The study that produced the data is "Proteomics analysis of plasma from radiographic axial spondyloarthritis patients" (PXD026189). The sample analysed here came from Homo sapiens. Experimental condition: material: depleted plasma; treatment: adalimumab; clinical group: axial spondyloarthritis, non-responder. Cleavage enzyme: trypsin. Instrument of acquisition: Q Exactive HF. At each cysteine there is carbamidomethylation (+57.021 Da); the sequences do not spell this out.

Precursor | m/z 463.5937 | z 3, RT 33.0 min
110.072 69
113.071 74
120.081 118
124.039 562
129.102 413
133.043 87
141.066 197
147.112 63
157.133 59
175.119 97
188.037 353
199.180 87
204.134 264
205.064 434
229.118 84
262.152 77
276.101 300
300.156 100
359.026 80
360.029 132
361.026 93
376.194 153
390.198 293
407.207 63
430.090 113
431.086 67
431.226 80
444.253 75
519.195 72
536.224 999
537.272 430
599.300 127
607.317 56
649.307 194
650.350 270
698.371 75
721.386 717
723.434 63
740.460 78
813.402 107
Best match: VKLIANTLCNSR [0.90]
PTMs: only the fixed ones | Molecular formula: C58H105N19O18S | Backbone bonds with an ion: 5 of 11 | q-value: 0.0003 | Precursor neutral mass: 1387.759 Da | Stretches of unproven order: V1-T7
Fragment assignments:
110.072 69 ?
113.071 74 ?
120.081 118 ?
124.039 562 ?
129.102 413 ?
133.043 87 Imm-C(cam)
141.066 197 ?
147.112 63 ?
157.133 59 ?
175.119 97 y1
188.037 353 ?
199.180 87 ?
204.134 264 ?
205.064 434 ?
229.118 84 ?
262.152 77 y2
276.101 300 ?
300.156 100 ?
359.026 80 ?
360.029 132 ?
361.026 93 ?
376.194 153 y3
390.198 293 ?
407.207 63 ?
430.090 113 ?
431.086 67 ?
431.226 80 ?
444.253 75 ?
519.195 72 y4-NH3
536.224 999 y4
537.272 430 ?
599.300 127 ?
607.317 56 ?
649.307 194 y5
650.350 270 ?
698.371 75 ?
721.386 717 ?
723.434 63 b7-NH3
740.460 78 b7
813.402 107 ?